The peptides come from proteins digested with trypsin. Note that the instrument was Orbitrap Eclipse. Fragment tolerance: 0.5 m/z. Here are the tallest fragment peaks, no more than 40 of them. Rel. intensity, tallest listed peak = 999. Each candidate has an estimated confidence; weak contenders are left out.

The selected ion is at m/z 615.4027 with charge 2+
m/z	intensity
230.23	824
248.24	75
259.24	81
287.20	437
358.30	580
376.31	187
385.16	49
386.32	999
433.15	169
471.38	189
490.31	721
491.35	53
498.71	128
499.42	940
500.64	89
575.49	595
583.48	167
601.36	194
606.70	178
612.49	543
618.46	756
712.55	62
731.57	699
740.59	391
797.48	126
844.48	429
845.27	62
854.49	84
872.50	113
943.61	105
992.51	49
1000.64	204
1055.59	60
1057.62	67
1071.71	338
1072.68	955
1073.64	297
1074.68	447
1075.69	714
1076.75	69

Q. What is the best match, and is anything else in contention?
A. [+229.1629]-GVIIQGGK[+229.1629] - 0.99

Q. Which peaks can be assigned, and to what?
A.
y1 376.31
y2 433.15
y3 490.31
y4 618.46
y5 731.57
y6 844.48
y7 943.61
b1 287.20
b2 386.32
b3 499.42
b4 612.49
b5 740.59
b6 797.48
b7 854.49
y4-17 601.36
a1 259.24
a2 358.30
a3 471.38
a5 712.55
precursor-18^2 606.70
y3+i 491.35